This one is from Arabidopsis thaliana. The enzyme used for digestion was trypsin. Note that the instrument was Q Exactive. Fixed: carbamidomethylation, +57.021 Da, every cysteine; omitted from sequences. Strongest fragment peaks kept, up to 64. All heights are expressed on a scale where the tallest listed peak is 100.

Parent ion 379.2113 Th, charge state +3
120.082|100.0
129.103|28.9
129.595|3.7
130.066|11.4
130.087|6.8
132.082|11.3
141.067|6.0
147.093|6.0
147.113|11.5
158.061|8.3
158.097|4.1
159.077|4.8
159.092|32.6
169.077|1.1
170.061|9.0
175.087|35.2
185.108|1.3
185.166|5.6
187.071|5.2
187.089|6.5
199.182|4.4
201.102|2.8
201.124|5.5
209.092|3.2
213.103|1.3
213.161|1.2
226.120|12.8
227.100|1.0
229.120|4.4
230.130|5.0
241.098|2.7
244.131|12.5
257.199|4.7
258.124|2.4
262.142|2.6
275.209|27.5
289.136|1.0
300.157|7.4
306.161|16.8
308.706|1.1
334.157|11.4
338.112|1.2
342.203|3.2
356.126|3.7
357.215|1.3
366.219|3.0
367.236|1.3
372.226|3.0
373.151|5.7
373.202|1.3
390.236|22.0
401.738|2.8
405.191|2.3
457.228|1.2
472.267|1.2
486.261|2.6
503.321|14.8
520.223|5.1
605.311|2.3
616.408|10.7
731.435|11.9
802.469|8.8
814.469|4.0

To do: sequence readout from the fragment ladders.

In neutral form, the 3+ precursor at m/z 379.2113 has a mass of 1134.612 Da.

y series, read from the C-terminus, starting from water plus a proton (19.018):
y1 147.113: +128.095 = K
y2 275.209: +128.096 = K
y3 390.236: +115.027 = D
y4 503.321: +113.085 = L/I
y5 616.408: +113.087 = L/I
y6 731.435: +115.027 = D
y7 802.469: +71.034 = A
Remaining mass between the last y ion and MH+: 333.15 = tentatively F + W, order unknown

b ions in order from the N-terminus, measured from a proton (1.007):
b2 334.157: +333.150 = tentatively F + W, order unknown
b3 405.191: +71.034 = A
b4 520.223: +115.032 = D

The steps fix [gap 333.150]ADLLDKK, where a mass stands for residues that they leave open. Any L could be I.

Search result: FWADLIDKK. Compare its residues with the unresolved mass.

The gap of 333.150 is FW, calculated 333.148.
Peptide mass: 1134.607 Da (calculated).

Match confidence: high
Labelled peaks: 120.082 is Imm-F | 129.103 is y1-18 | 129.595 is y2-17^2 | 130.087 is y1-17 | 147.113 is y1 | 159.077 is internal AD-28 | 159.092 is Imm-W | 187.071 is internal AD | 201.124 is internal DL-28 | 229.120 is internal DL | 230.130 is internal WA-28 | 244.131 is internal DK | 257.199 is y2-18 | 258.124 is internal WA | 275.209 is y2 | 300.157 is internal ADL | 306.161 is a2 | 308.706 is y5^2 | 334.157 is b2 | 342.203 is internal DLI | 357.215 is y6-18^2 | 366.219 is y6^2 | 372.226 is y3-18 | 373.151 is internal WAD | 373.202 is parent-18^3 | 390.236 is y3 | 401.738 is y7^2 | 405.191 is b3 | 457.228 is internal DLID | 486.261 is b8-18^2 | 503.321 is y4 | 520.223 is b4 | 616.408 is y5 | 731.435 is y6 | 802.469 is y7